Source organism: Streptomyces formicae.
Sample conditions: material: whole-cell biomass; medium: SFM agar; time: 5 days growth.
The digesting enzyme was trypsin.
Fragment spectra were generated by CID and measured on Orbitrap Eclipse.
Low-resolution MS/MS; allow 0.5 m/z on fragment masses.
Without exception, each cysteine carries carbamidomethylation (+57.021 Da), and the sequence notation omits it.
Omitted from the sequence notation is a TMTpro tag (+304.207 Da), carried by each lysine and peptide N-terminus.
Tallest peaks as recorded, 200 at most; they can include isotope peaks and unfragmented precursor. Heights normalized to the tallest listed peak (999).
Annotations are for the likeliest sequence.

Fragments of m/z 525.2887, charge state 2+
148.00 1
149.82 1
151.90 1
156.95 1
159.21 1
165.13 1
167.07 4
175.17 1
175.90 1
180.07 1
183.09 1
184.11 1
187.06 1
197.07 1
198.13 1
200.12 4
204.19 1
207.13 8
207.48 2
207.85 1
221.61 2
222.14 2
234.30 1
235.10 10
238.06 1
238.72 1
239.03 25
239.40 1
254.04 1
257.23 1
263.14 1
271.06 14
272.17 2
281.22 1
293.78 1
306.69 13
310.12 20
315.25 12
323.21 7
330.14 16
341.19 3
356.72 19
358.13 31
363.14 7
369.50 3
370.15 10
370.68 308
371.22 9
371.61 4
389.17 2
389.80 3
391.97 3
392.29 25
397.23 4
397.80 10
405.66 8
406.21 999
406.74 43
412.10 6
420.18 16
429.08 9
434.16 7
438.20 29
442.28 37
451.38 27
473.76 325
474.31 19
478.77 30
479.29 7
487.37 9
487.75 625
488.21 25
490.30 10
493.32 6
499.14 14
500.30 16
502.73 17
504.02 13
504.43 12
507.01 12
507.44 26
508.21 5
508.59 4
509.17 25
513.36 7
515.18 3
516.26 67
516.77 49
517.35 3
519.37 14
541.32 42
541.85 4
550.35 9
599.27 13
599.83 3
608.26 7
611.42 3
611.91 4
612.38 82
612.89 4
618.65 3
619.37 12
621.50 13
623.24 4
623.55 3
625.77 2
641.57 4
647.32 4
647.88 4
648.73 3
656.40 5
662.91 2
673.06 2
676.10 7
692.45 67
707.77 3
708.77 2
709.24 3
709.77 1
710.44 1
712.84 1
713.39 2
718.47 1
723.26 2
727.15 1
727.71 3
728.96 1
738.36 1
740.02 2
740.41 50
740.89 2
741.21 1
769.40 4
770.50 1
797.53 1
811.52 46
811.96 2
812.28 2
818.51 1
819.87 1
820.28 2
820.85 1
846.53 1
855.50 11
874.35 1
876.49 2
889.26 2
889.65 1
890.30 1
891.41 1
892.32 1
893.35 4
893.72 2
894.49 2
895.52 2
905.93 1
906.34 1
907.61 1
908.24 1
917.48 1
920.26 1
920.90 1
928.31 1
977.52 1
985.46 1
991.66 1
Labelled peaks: 239.03 y2, 310.12 y3, 438.20 y4, 509.17 y5, 442.28 b1, 541.32 b2, 612.38 b3, 740.41 b4, 370.68 b4^2, 811.52 b5, 406.21 b5^2, 487.75 b6^2, 516.26 prec-18^2
Call: HVAQAYG
How sure: almost certain, 99%
Molecular formula: C41[13C]7H73N11[15N]2O13; Calculated mass: 1048.5626 Da; Mass error: +0.2 ppm; Intensity explained: 65%; Protein: Oxidoreductase (KY5_4724, A0A291QDQ1); Protein positions: 394-400; Stretches of unproven order: none